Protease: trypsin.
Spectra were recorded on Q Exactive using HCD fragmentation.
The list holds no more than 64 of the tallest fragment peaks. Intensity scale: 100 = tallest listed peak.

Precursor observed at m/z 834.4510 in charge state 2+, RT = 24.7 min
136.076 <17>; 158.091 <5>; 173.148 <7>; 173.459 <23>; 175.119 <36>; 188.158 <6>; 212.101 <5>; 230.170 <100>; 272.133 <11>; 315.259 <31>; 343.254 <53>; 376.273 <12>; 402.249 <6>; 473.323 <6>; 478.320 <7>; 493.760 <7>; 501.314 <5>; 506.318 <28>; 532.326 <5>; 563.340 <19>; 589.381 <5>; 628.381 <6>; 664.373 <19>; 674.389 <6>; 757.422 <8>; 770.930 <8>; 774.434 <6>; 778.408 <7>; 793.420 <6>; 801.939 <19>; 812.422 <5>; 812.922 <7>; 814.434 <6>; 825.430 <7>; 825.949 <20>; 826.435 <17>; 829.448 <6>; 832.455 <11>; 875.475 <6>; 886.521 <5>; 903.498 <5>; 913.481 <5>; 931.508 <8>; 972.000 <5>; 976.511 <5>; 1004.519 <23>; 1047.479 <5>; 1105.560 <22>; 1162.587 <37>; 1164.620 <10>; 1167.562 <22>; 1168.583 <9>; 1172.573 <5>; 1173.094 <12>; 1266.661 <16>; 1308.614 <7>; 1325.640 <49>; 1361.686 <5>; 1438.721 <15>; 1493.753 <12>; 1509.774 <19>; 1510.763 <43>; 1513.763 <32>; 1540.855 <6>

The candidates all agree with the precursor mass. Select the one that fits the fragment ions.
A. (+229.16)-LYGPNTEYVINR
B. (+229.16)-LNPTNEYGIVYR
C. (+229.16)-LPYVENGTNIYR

Candidate A, (+229.16)-LYGPNTEYVINR. b and y ions matched in the spectrum: 15 for A, 3 for B and 3 for C.

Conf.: confident, 99%
Assigned peaks:
136.076 Imm-Y
158.091 y1-NH3
175.119 y1
212.101 int. PN
230.170 tag ion
272.133 y2-NH3
315.259 a1
343.254 b1
402.249 y3
478.320 a2
501.314 y4
506.318 b2
563.340 b3
664.373 y5
774.434 b5
793.420 y6
825.949 p-NH3++
875.475 b6
1004.519 b7
1105.560 y9
1162.587 y10
1266.661 b9
1308.614 y11-NH3
1325.640 y11